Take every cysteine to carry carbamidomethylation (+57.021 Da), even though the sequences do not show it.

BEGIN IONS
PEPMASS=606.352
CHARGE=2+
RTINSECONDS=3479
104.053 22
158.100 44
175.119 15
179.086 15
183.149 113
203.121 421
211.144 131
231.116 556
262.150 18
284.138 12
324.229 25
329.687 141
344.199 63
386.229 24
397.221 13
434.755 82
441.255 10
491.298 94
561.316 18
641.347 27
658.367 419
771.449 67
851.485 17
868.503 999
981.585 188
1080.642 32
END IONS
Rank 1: MVLPLPWLSR
Assignment confidence: high
Elemental formula: C58H94N14O12S | Calculated mass: 1210.6896 Da | Precursor neutral mass: 1210.689 Da | Order not shown by the fragments: M1-V2, W7-L8
Annotated peaks:
y1 +R 175.119
y2 +S 262.150
y4 +WL 561.316
y5 +P 658.367
y5^2+ 329.687
y6 +L 771.449
y6^2+ 386.229
y7 +P 868.503
y7^2+ 434.755
y8 +L 981.585
y8^2+ 491.298
b2 +MV 231.116
b3 +L 344.199
b4 +P 441.255
a2 203.121
int(LP-28) 183.149
int(LP) 211.144
int(PW) 284.138
int(LPL) 324.229
int(LPW) 397.221
Imm-M 104.053

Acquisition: The sample: run type: standard. Fragmentation | HCD. Sample: chemically synthesised peptides.